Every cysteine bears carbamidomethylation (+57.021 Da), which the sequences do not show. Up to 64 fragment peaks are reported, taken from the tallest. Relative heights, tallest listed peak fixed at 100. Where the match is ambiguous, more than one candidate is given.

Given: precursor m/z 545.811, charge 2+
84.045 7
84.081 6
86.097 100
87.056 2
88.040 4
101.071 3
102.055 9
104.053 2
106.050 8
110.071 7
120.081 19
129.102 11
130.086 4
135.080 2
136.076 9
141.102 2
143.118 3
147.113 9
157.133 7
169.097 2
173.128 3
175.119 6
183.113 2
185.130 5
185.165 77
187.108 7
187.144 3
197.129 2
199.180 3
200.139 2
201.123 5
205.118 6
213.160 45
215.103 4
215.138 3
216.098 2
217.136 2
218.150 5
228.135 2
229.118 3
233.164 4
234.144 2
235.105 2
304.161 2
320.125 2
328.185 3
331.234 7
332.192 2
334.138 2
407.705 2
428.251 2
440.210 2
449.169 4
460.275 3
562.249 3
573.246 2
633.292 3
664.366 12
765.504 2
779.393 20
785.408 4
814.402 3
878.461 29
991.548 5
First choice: VLVDGFELAK
Reliability: very strong
Elemental formula: C51H83N11O15
Intensity explained: 79%
Residues the ladder does not order: G5-F6
Peak labels:
| m/z | ion |
|---|---|
| 147.113 | y1 |
| 218.150 | y2 |
| 331.234 | y3 |
| 460.275 | y4 |
| 664.366 | y6 |
| 779.393 | y7 |
| 878.461 | y8 |
| 991.548 | y9 |
| 213.160 | b2 |
| 129.102 | y1-H2O |
| 130.086 | y1-NH3 |
| 200.139 | y2-H2O |
| 201.123 | y2-NH3 |
| 185.165 | a2 |
| 157.133 | int LA-CO |
| 185.130 | int LA |
| 187.108 | int VD-CO |
| 215.103 | int VD |
| 320.125 | int DGF |
| 328.185 | int LVD |
| 334.138 | int GFE |
| 449.169 | int DGFE |
| 84.045 | immonium E-H2O |
| 84.081 | immonium K-NH3 |
| 86.097 | immonium L/I |
| 88.040 | immonium D |
| 102.055 | immonium E |
| 120.081 | immonium F |

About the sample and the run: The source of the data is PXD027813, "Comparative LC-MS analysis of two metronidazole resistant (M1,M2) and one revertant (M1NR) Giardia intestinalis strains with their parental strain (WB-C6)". The sample was taken from Giardia lamblia ATCC 50803. The proteins underwent trypsin digestion. MS2 spectra: HCD, acquired on Q Exactive Plus.